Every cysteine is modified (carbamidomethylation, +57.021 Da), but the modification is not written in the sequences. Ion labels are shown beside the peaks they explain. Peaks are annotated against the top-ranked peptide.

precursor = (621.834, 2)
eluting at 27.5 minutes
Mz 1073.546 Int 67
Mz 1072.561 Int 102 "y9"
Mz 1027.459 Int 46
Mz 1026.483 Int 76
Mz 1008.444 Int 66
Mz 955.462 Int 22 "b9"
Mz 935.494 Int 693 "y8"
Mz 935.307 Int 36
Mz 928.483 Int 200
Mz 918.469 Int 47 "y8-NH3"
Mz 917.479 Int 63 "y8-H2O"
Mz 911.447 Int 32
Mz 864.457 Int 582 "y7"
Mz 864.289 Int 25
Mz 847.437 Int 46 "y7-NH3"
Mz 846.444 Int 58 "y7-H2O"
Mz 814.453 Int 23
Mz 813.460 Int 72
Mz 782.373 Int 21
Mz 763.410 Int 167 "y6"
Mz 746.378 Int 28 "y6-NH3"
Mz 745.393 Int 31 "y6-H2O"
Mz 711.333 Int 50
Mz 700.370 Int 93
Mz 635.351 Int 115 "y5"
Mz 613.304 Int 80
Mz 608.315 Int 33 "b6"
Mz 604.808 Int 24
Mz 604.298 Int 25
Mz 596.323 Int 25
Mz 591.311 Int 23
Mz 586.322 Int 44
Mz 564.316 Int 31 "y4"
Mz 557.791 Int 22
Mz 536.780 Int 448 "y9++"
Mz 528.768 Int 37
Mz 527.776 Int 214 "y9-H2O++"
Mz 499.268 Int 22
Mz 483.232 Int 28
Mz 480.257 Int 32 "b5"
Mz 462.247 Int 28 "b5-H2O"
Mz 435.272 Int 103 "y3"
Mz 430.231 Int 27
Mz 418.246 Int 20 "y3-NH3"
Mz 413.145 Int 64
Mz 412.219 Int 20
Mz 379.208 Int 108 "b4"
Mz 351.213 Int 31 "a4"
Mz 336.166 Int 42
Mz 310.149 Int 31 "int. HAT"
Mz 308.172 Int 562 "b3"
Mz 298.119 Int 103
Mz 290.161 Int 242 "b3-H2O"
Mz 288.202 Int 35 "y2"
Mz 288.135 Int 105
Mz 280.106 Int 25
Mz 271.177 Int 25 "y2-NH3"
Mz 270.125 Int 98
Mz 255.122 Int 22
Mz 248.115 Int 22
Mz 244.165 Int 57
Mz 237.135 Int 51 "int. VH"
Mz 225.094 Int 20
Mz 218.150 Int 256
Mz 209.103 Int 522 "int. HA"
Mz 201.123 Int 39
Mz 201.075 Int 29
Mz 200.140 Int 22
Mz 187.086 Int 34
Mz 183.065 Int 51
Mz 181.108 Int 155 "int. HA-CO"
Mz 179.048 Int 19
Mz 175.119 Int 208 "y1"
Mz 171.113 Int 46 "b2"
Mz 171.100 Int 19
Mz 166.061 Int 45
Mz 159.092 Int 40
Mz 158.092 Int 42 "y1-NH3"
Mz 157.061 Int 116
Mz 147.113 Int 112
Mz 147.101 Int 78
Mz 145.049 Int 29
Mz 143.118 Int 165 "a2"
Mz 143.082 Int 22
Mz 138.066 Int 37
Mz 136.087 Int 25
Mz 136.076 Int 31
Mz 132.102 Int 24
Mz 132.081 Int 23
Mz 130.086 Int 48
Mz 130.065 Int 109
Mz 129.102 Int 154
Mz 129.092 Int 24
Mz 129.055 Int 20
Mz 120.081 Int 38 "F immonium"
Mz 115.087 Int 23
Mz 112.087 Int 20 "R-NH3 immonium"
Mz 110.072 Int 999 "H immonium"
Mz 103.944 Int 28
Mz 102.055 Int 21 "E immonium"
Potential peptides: {"AVHATQAEFLR": 0.99}
Mods: none; Matched intensity: 66%; Bonds covered: 9 of 10; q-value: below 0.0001; Measured neutral mass: 1241.653 Da; Order not shown by the fragments: A1-V2
Likely also present: EWDINRPDAK (2+, m/z 622.31): y1 147.113, y2 218.150, y4 430.231, y6 700.370, y7 813.460, y8 928.483

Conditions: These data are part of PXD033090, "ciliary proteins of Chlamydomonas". The sample derives from Chlamydomonas reinhardtii. The study asks how different transition zone proteins control the protein composition of cilia in Chlamydomonas reinhardtii. Cilia were isolated from wild type and three transition zone mutants (tctn1, cep290, nphp4) and profiled by label-free proteomics. Experimental condition: strain: 21gr (CC-1690, mt+); genotype: wild type; material: cilia. The digesting enzyme was trypsin. Instrument: Q Exactive HF, HCD.